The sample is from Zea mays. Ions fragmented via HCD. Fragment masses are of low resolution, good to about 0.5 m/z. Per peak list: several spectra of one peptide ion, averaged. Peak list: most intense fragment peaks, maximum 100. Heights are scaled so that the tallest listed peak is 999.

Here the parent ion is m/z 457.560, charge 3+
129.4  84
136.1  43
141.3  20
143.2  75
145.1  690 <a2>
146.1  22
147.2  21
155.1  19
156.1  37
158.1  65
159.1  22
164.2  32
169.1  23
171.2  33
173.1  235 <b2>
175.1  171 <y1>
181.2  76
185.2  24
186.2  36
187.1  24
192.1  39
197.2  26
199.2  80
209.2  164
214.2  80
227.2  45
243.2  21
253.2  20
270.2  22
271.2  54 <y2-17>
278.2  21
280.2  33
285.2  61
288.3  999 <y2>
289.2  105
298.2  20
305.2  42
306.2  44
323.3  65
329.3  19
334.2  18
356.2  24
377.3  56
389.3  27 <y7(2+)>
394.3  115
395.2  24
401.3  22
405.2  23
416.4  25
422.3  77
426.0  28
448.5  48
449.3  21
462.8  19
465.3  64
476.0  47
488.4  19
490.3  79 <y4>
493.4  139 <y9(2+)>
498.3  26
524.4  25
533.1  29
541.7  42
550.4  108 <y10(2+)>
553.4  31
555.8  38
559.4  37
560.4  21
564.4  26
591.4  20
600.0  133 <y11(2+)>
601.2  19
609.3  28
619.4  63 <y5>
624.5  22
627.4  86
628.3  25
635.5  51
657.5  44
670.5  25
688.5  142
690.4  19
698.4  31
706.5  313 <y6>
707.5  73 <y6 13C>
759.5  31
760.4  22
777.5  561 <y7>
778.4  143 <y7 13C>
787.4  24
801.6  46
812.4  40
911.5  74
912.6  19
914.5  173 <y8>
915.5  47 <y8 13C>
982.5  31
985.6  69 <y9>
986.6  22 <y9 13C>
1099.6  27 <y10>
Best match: TAVNAHASESDLR
Confidence: 99%
Mods: none
Calculated monoisotopic mass: 1369.6586 Da
Matched intensity: 56%
Backbone bonds with an ion: 10 of 12